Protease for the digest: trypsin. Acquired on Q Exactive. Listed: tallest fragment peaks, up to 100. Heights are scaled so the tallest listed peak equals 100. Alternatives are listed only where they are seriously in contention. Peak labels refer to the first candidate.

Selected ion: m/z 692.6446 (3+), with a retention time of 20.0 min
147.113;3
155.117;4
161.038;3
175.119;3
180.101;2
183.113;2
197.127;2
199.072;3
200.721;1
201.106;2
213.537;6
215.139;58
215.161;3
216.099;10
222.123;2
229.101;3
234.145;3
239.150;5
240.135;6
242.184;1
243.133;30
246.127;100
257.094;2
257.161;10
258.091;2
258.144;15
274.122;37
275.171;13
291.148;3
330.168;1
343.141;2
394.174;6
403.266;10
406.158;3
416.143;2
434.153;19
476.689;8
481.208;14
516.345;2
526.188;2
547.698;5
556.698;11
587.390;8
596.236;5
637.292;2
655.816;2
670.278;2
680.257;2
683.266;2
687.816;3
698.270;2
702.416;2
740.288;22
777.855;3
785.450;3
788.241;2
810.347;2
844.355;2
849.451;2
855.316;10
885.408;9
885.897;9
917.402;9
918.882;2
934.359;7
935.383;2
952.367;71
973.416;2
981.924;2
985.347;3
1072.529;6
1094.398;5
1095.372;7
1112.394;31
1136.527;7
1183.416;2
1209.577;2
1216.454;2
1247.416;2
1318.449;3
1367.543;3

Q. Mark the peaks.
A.
y1+ +K: 147.113
y2+ +Q: 275.171
y3+ +K: 403.266
y4+ +L: 516.345
y5+ +A: 587.390
y6+ +D: 702.416
y7+ +M(+15.99): 849.451
y10+ +GDD: 1136.527
y11++ +H: 637.292
y12++ +T: 687.816
y16++: 917.402
y17++ +E: 981.924
b2+ +LE: 243.133
b3+ +S: 330.168
y2-H2O+: 257.161
y2-NH3+: 258.144
y7-CH4SO+: 785.450
y10-CH4SO+: 1072.529
y12-CH4SO++: 655.816
y17-NH3++: 973.416
a2+: 215.139

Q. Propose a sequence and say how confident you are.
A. LESQEDTHGDDM(+15.99)DALKQK (confidence 0.99)
Apparently also in the isolation window: C(+57.02)IC(+57.02)PDGSDSC(+57.02)SK (2+), giving y2+ 234.145, b2+ 274.122, y3+ 394.174, b3+ 434.153, y4+ 481.208, y5+ 596.236, y6+ 683.266, y7+ 740.288, y8+ 855.316, y9+ 952.367, y10+ 1112.394